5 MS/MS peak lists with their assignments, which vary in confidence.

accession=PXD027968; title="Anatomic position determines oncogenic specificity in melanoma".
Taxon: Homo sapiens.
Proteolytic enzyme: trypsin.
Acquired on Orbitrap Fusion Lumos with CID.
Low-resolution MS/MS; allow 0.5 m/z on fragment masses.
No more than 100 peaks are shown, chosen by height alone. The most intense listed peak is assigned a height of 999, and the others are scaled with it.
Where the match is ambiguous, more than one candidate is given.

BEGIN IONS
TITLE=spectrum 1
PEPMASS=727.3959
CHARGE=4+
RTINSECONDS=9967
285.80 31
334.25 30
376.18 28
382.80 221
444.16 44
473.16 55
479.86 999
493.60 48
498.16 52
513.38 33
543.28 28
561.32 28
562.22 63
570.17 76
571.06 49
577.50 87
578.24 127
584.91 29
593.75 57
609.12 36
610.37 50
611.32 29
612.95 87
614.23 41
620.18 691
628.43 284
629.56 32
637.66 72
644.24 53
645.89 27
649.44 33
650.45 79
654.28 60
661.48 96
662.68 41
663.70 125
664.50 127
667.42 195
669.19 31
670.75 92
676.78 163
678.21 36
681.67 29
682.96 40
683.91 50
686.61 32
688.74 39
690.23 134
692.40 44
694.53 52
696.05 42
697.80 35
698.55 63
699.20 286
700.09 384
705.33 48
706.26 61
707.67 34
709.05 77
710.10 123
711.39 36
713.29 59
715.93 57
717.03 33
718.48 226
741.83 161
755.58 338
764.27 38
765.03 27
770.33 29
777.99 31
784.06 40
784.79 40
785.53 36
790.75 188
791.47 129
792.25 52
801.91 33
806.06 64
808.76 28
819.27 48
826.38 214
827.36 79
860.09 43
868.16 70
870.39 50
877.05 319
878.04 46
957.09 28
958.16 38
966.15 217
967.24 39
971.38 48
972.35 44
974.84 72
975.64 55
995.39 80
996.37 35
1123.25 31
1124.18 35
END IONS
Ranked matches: no confident match

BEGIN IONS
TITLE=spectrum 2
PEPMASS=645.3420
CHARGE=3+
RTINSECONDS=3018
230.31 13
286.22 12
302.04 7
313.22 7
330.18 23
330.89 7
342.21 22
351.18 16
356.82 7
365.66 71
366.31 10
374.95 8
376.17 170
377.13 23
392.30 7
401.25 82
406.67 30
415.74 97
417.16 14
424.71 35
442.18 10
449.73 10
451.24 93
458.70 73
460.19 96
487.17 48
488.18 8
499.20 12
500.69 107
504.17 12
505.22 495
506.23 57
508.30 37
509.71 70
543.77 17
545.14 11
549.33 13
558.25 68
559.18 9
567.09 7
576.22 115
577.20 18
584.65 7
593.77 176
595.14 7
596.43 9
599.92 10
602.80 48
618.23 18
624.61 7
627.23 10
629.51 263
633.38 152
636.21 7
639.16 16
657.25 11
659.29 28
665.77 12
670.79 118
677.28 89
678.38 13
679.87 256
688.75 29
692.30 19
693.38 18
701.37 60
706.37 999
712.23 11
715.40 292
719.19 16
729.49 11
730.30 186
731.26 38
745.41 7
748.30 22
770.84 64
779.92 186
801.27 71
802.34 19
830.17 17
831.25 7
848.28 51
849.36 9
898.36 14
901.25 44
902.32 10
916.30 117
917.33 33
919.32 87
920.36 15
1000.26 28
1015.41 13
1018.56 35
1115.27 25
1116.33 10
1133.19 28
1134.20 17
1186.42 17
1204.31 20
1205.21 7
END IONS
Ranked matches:
#1 [TMT6plex]-GETTTEAVDAAT[Dehydrated]AEK[TMT6plex] | 0.45
#2 [TMT6plex]-GETTTEAVD[Dehydrated]AATAEK[TMT6plex] | 0.40
Fragment assignments (top candidate): y1+ at 376.17, y2+ at 505.22, y3+ at 576.22, y4+ at 659.29, y4++ at 330.18, y5+ at 730.30, y5++ at 365.66, y6+ at 801.27, y6++ at 401.25, y7+ at 916.30, y7++ at 458.70, y8++ at 508.30, b6+ at 848.28, b7+ at 919.32, b7++ at 460.19, b8++ at 509.71, b10++ at 602.80, b12++ at 679.87, b13++ at 715.40, b14++ at 779.92, y2-H2O+ at 487.17, b7-H2O+ at 901.25, b7-H2O++ at 451.24, b8-H2O++ at 500.69, b10-H2O++ at 593.77, b12-H2O++ at 670.79, b13-H2O++ at 706.37, b14-H2O++ at 770.84, y1+ isotope at 377.13, y2-H2O+ isotope at 488.18, y2+ isotope at 506.23, y3+ isotope at 577.20, y5+ isotope at 731.26, y6+ isotope at 802.34, b6+ isotope at 849.36, b7-H2O+ isotope at 902.32, y7+ isotope at 917.33, b7+ isotope at 920.36

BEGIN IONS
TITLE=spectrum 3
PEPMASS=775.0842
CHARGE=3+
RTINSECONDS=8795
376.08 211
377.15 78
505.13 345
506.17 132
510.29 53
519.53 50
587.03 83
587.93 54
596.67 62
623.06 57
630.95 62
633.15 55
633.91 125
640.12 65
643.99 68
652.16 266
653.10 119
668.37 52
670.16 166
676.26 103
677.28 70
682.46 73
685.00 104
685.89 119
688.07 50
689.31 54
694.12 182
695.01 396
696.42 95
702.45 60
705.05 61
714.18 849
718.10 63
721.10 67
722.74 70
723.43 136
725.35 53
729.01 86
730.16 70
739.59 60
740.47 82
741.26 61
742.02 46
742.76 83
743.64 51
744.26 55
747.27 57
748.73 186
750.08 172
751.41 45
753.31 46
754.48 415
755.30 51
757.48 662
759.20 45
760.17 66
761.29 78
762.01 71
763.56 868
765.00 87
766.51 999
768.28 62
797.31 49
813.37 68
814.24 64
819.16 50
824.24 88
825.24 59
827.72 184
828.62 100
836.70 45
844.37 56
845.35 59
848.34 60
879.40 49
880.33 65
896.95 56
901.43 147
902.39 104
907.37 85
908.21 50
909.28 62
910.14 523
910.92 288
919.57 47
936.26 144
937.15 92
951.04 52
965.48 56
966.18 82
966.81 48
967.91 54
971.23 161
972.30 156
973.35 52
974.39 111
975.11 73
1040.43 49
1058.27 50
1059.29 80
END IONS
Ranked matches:
#1 [TMT6plex]-LEQE[Dehydrated]LFSGGNTGINFEK[TMT6plex] | 0.40
#2 [TMT6plex]-LE[Dehydrated]QELFSGGNTGINFEK[TMT6plex] | 0.40
Fragment assignments (top candidate): y1+ at 376.08, y2+ at 505.13, y3+ at 652.16, y4+ at 766.51, y5+ at 879.40, y6+ at 936.26, y12++ at 750.08, b5+ at 824.24, b6+ at 971.23, b9++ at 587.03, b15++ at 910.14, b16++ at 974.39, b11++ or b4-NH3+ at 694.12, y2+ isotope at 506.17, y3+ isotope at 653.10, b5+ isotope at 825.24, y6+ isotope at 937.15

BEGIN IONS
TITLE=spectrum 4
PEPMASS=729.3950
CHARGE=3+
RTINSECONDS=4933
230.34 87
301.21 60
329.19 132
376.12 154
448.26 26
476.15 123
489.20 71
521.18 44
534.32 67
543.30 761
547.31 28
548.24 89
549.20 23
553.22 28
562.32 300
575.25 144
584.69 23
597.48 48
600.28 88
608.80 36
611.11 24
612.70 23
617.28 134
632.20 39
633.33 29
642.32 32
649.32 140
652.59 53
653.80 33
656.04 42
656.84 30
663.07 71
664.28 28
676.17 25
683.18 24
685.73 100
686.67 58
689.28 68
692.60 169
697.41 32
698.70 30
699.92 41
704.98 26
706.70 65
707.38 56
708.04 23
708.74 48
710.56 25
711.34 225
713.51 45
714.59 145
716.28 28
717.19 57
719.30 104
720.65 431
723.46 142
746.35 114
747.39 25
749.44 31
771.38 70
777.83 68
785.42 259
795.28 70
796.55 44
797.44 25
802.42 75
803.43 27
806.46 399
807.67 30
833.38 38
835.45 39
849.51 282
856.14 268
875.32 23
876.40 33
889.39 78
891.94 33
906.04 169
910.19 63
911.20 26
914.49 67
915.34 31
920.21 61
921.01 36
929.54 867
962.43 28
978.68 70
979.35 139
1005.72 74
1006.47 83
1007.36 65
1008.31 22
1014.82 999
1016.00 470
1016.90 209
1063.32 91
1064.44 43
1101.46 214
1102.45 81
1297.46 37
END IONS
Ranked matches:
#1 [TMT6plex]-VFVGGLSPDTSEEQIK[TMT6plex] and a sodium ion in place of a proton (+21.982 Da), position not fixed by the fragments | 0.90
Fragment assignments: y1+ at 376.12, y2+ at 489.20, y3+ at 617.28, y4+ at 746.35, y5+ at 875.32, y6+ at 962.43, y7+ at 1063.32, y9+ at 1297.46, y9++ at 649.32, y10++ at 692.60, y11++ at 749.44, y12++ at 777.83, y13++ at 806.46, y14++ at 856.14, y15++ at 929.54, b1+ at 329.19, b2+ at 476.15, b3+ at 575.25, b4+ at 632.20, b5+ at 689.28, b6+ at 802.42, b7+ at 889.39, b9++ at 562.32, b10++ at 612.70, b12++ at 720.65, b13++ at 785.42, b14++ at 849.51, b15++ at 906.04, y3-NH3+ at 600.28, a1+ at 301.21, a2+ at 448.26, a3+ at 547.31, prec-H2O+++ at 723.46, y4+ isotope at 747.39, b6+ isotope at 803.43, y7+ isotope at 1064.44

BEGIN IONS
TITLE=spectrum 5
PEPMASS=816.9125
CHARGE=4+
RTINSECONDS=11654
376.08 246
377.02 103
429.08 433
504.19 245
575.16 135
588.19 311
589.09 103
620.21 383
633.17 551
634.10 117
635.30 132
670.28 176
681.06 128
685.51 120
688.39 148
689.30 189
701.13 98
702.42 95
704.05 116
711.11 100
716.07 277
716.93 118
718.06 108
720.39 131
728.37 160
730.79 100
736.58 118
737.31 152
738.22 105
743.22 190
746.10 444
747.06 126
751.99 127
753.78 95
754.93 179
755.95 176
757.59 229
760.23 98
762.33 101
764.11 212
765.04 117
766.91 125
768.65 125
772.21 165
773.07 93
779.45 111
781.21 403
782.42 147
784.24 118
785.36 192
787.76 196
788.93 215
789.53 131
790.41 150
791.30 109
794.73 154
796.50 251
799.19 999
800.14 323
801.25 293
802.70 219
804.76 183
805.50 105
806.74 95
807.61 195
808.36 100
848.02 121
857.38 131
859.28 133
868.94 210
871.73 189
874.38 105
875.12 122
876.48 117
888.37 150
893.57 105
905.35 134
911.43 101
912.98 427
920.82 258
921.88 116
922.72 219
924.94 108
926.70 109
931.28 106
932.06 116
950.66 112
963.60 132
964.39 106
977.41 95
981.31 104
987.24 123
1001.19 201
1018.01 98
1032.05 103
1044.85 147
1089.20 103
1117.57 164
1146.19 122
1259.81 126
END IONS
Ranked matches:
#1 DELAGVM[Oxidation]IFSTMEPEAPDLDLVEIEQK[TMT6plex] | 0.40
#2 DELAGVMIFSTM[Oxidation]EPEAPDLDLVEIEQK[TMT6plex] | 0.40
Fragment assignments (top candidate): y1+ at 376.08, y2+ at 504.19, y3+ at 633.17, y4+ at 746.10, y14++ at 912.98, y15++ at 977.41, b4+ at 429.08, b19++ at 1032.05, y3+ isotope at 634.10, y4+ isotope at 747.06